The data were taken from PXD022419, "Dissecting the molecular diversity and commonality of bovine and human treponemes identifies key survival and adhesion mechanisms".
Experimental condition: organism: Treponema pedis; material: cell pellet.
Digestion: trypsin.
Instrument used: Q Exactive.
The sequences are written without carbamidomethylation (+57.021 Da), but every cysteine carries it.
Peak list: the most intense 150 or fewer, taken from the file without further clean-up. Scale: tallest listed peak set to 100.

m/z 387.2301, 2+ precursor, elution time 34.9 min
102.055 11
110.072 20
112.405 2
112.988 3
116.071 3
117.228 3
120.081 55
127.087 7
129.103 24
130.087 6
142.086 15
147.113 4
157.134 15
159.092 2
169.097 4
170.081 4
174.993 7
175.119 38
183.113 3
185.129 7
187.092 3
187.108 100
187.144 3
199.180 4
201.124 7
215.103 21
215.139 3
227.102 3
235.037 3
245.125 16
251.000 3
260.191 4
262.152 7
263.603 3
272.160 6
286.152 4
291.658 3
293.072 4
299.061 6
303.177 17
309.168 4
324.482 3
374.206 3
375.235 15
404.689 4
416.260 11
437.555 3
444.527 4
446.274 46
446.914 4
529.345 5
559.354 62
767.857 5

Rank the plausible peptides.
- DVLAISR - near certain, 98%

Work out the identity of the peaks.
m/z 157.134: int(LA-CO)
m/z 175.119: y(1)
m/z 183.113: int(IS-H2O)
m/z 185.129: int(LA)
m/z 187.108: a(2)
m/z 201.124: int(IS)
m/z 215.103: b(2)
m/z 245.125: y(2)-NH3
m/z 262.152: y(2)
m/z 272.160: int(AIS)
m/z 375.235: y(3)
m/z 446.274: y(4)
m/z 559.354: y(5)

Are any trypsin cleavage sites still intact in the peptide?
Zero missed sites.